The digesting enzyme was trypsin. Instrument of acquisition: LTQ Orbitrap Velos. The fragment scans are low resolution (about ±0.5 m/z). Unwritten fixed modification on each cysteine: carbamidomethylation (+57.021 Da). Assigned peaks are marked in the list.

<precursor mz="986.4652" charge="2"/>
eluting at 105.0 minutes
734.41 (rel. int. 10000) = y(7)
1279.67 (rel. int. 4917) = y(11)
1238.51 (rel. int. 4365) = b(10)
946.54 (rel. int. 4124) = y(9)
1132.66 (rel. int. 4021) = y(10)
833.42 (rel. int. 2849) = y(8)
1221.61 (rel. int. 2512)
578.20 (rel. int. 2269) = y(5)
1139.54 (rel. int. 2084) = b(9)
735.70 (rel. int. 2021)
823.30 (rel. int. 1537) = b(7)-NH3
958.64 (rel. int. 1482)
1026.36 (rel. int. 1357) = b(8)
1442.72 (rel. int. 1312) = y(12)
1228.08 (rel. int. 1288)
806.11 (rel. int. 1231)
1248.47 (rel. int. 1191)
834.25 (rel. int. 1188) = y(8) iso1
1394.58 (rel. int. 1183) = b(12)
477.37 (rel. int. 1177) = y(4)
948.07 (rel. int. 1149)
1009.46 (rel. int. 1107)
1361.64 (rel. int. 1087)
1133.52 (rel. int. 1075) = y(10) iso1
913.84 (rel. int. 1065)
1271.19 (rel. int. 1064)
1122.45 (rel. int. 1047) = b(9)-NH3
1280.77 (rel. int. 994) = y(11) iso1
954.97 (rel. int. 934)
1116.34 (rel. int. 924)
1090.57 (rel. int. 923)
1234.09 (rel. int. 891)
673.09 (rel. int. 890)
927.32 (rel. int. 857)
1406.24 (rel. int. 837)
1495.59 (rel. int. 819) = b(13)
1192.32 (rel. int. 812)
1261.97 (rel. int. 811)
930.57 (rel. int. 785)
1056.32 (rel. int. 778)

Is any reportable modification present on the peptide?
No, there is none to report.

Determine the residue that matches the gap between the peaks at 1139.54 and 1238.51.
The gap amounts to 98.97; the matching residue is valine (V) at residue mass 99.07.

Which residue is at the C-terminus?
K, that is, lysine.

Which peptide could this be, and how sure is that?
1. DNNADYFWLVGVTSWGK: high, 99%

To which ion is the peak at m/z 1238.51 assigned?
The identity of the m/z 1238.51 peak is b(10): the first 10 residues (DNNADYFWLV), charge 1+.

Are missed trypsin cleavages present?
It has none.

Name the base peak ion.
The peak at m/z 734.41 belongs to y(7), i.e. the last 7 residues (GVTSWGK), charge 1+.

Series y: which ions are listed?
y4, y5, y7, y8, y9, y10, y11 and y12.